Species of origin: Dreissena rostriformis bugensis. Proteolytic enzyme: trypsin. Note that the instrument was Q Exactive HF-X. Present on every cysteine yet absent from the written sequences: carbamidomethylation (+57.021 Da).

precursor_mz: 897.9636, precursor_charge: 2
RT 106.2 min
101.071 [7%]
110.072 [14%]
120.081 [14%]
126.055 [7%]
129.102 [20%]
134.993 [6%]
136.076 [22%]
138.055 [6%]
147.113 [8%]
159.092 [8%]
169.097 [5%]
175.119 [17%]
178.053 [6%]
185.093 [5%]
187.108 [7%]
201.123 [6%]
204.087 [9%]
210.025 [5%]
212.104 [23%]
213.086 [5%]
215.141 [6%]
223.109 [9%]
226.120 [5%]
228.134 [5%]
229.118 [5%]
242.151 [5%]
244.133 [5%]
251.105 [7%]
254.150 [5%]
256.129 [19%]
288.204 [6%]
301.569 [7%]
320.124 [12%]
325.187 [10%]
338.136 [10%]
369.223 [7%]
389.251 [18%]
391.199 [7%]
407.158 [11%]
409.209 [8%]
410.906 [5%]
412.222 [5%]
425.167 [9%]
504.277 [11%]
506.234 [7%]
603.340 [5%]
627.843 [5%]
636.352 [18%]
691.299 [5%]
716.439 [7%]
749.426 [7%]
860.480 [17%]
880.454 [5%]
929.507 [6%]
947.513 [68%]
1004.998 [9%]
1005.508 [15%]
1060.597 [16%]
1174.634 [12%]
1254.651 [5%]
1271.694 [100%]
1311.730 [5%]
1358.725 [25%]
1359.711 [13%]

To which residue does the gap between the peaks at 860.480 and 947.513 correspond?
A gap of 87.033 fits serine (S), residue mass 87.032.

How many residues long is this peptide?
Number of residues: 17.

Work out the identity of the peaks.
175.119: y1 +R, 288.204: y2 +L, 389.251: y3 +T, 504.277: y4 +D, 603.340: y5 +V, 860.480: y8 +GSL, 947.513: y9 +S, 1060.597: y10 +I, 1174.634: y11 +N, 1271.694: y12 +P, 636.352: y12^2+, 1358.725: y13 +S, 187.108: b2 +VS, 929.507: y9-H2O, 1254.651: y12-NH3, 627.843: y12-NH3^2+, 169.097: b2-H2O, 256.129: b3-H2O, 185.093: int SP, 201.123: int IS, 212.104: int PN, 215.141: int TL, 228.134: int NI, 320.124: int SSY-H2O, 325.187: int PNI, 338.136: int SSY, 412.222: int SPNI, 425.167: int SSYS, 136.076: immonium Y

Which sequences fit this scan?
{"VSSYSPNISGSLVDTLR": "confident"}

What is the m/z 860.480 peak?
That's y8 at m/z 860.480, in other words the last 8 residues (GSLVDTLR), charge 1+.